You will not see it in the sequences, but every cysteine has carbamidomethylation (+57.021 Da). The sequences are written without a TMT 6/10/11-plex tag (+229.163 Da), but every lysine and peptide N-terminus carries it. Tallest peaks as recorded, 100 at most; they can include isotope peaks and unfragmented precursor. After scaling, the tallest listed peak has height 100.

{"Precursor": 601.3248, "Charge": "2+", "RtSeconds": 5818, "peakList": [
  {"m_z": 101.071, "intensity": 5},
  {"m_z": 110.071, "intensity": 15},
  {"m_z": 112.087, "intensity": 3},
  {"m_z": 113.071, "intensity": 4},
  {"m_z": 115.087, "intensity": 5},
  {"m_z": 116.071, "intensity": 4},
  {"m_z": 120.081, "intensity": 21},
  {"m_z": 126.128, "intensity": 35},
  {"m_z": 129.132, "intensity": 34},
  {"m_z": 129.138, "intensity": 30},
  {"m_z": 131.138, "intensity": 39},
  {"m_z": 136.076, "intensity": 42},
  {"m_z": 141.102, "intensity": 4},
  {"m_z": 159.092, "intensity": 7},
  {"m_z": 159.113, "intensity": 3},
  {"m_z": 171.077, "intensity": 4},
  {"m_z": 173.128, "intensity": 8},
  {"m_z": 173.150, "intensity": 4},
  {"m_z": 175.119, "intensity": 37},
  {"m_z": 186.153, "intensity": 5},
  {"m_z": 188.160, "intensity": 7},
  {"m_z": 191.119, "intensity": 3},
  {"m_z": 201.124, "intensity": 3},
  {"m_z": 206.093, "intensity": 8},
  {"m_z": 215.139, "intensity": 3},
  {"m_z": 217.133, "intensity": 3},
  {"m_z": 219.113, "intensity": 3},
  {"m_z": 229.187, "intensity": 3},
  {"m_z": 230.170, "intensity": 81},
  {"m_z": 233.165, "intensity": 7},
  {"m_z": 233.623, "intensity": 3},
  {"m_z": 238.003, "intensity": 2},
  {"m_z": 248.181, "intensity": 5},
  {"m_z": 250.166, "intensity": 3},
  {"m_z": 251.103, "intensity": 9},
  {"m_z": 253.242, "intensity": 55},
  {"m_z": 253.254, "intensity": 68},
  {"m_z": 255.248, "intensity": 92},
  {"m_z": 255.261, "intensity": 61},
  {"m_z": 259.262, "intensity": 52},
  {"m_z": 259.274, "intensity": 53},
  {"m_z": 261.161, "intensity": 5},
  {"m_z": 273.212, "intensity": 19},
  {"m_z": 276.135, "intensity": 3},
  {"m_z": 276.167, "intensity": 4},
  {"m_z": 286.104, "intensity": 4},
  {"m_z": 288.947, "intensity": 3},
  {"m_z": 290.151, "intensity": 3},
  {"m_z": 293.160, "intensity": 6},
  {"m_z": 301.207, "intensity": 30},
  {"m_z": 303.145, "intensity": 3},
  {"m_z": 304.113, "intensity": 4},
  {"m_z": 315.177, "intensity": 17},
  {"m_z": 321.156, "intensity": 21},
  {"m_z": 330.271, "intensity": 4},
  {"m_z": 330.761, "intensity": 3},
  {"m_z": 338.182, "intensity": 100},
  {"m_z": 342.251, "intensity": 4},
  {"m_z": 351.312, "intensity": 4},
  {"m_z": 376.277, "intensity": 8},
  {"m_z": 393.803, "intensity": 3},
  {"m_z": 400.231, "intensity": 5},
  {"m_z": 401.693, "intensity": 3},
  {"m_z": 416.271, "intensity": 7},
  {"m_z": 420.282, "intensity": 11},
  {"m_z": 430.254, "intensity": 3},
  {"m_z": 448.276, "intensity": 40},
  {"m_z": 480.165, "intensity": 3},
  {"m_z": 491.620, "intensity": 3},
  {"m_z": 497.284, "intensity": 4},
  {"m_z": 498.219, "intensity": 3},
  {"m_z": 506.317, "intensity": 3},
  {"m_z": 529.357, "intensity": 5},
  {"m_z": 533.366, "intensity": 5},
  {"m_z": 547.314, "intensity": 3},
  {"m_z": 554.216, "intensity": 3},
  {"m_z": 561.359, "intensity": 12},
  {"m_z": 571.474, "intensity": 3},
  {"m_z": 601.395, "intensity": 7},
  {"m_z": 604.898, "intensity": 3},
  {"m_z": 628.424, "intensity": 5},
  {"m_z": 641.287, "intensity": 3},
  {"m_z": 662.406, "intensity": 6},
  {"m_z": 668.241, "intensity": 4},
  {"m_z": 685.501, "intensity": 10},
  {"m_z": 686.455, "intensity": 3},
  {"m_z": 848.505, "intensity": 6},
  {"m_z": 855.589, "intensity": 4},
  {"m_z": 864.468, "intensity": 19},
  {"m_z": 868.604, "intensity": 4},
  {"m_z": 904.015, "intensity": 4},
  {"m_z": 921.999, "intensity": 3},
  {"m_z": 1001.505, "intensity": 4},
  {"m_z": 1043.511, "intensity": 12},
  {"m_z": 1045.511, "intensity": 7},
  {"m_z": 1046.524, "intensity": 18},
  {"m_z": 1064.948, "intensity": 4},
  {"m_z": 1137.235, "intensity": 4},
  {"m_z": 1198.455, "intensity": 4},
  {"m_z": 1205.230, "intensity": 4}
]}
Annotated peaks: 175.12 [y1 +R]; 338.18 [y2 +Y]; 641.29 [y5 +TSD]; 301.21 [b1 +A]; 448.28 [b2 +F]; 561.36 [b3 +I]; 662.41 [b4 +T]; 864.47 [b6 +SD]; 321.16 [y2-NH3]; 273.21 [a1]; 420.28 [a2]; 533.37 [a3]; 286.10 [TSD-H2O internal]; 304.11 [TSD internal]; 112.09 [R-NH3 immonium]; 120.08 [F immonium]; 136.08 [Y immonium]; 230.17 [tag ion]; 126.13 [reporter]; 129.13 [reporter]; 129.14 [reporter]; 131.14 [reporter]
Interpretation: AFITSDYR
ID confidence: high
Close rivals: none in contention
PTMs: only the fixed ones | Calculated mass: 1200.6342 Da | Mass error: +0.7 ppm | Bond coverage: 6 of 7 | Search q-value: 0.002 | Source protein: Large ribosomal subunit protein mL44 (MGAL_10B017373, A0A8B6EE83) | Residues: 149-156 | Residues whose order the peaks leave open: S5-D6

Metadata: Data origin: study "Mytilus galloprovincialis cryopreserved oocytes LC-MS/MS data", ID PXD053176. Material from Mytilus galloprovincialis was analysed. Sample details: material: oocytes; multiplexed conditions: seawater control, DMSO 1.5 M, ethylene glycol 1.5 M, each cryoprotectant with flash freezing or monitored slow freezing; fraction: 4. The sample was digested using trypsin. These spectra were measured on LTQ Orbitrap Elite.